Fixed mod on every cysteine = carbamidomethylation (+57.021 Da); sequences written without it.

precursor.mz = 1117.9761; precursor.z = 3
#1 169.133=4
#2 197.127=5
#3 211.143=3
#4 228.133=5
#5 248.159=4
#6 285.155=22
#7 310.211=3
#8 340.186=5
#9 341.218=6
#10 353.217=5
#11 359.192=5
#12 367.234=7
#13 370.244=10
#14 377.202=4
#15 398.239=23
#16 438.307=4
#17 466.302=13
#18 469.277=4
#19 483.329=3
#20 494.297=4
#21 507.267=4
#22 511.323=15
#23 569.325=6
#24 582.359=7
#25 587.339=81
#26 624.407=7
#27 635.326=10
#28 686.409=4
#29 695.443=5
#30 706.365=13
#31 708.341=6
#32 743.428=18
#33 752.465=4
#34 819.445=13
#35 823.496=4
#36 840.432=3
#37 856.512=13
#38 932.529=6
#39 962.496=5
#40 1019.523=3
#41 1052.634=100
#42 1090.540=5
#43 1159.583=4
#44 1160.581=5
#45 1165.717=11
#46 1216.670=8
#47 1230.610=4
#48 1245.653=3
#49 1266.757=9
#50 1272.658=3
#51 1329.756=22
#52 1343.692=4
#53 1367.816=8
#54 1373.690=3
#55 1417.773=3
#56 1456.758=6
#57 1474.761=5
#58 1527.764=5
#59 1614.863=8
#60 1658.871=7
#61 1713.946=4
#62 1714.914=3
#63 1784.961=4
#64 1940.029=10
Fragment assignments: [(248.159, "y2 +TK"), (377.202, "y3 +E"), (587.339, "y5 +PI"), (686.409, "y6 +V"), (743.428, "y7 +G"), (856.512, "y8 +I"), (1052.634, "y10 +PV"), (1165.717, "y11 +L"), (1266.757, "y12 +T"), (1367.816, "y13 +T"), (285.155, "b3 +GIN"), (398.239, "b4 +I"), (511.323, "b5 +I"), (624.407, "b6 +I"), (695.443, "b7 +A"), (752.465, "b8 +G"), (823.496, "b9 +A"), (1216.670, "b14"), (1329.756, "b15 +L"), (1614.863, "b18 +PGM"), (1713.946, "b19 +V"), (1784.961, "b20 +A"), (359.192, "y3-H2O"), (569.325, "y5-H2O"), (494.297, "b5-NH3"), (370.244, "a4"), (483.329, "a5"), (169.133, "internal PV-CO"), (197.127, "internal PV"), (211.143, "internal LP"), (228.133, "internal IN"), (310.211, "internal LPV"), (340.186, "internal PIE"), (341.218, "internal INI"), (367.234, "internal PVIG"), (466.302, "internal PVIGV")]
Top candidate: GINIIIAGAGGAAHLPGMVASLTTLPVIGVPIETK
Assignment confidence: 0.99
PTMs: none; Elemental formula: C152H259N39O43S; Precursor error: +1.9 ppm; Bond coverage: 22 of 34

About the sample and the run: The sample was obtained from Staphylococcus aureus. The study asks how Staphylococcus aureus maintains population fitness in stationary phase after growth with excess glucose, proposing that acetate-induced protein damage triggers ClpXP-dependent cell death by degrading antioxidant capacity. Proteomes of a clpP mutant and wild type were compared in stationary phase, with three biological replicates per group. The proteins underwent trypsin digestion. Mass spectrometer used: Orbitrap Fusion Lumos.